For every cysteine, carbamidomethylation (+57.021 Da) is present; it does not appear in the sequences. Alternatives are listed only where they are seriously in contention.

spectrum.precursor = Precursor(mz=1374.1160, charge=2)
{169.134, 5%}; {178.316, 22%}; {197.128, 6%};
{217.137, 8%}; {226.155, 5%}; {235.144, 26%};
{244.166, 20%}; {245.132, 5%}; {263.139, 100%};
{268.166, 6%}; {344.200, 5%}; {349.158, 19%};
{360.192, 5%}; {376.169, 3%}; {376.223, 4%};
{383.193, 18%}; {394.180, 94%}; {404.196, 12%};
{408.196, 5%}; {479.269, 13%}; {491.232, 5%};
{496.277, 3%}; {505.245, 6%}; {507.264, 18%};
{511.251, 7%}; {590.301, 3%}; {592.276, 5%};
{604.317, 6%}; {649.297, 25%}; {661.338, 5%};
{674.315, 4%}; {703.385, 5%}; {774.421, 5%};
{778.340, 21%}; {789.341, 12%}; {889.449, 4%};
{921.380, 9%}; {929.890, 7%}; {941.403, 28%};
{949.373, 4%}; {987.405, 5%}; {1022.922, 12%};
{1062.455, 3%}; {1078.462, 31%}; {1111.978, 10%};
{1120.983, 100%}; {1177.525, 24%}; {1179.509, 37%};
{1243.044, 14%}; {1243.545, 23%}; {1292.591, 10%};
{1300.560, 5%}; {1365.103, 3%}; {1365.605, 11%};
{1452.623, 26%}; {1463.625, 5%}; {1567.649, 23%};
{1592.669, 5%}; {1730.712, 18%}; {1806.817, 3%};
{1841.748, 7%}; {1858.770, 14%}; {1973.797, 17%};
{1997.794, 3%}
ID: YVMLPVADQYDCITHYEGSTCPK, 99%
Modifications: only the fixed ones; Molecular formula: C120H179N29O39S3; Precursor mass error: +3.5 ppm; Share of listed intensity explained: 88%; Cleavages seen: 20 of 22; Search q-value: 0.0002; Species: Homo sapiens; Observed mass: 2746.217 Da
Fragment annotation: b2 (263.139); y19²⁺ (1120.983); b3 (394.180); y10 (1179.509); y9 (1078.462); y8 (941.403); a2 (235.144); y12 (1452.623); y6 (649.297); y20²⁺ (1177.525); y21²⁺ iso1 (1243.545); y13 (1567.649); y7 (778.340); y2 (244.166); y14 (1730.712); b4 (507.264); int PVAD (383.193); y16 (1973.797); y15 (1858.770); y21²⁺ (1243.044); a4 (479.269); y3 (404.196); y17²⁺ (1022.922); parent-NH3²⁺ (1365.605); y11 (1292.591); y19-H2O²⁺ (1111.978); y15-NH3²⁺ (921.380); int PVADQ (511.251); y15²⁺ (929.890); y15-NH3 (1841.748); y4 (505.245); b5 (604.317); int PV (197.128); int PVA (268.166); y5 (592.276); b2-H2O (245.132); int PV-CO (169.134); y16²⁺ (987.405); b6 (703.385); b7 (774.421); int VML (344.200); y2-H2O (226.155); int PVADQY (674.315); b8 (889.449); parent-H2O²⁺ (1365.103); b3-H2O (376.169); b15 (1806.817)

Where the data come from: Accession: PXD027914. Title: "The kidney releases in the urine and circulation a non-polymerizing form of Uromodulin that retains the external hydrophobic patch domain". Derived from Homo sapiens. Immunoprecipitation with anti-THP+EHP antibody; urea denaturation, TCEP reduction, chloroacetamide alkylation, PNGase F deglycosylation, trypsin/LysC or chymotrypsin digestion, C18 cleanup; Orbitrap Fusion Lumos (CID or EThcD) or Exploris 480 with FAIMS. Experimental condition: method: Orbitrap Fusion Lumos, trypsin digest, EThcD. The proteins underwent trypsin digestion. Fragmentation method: HCD.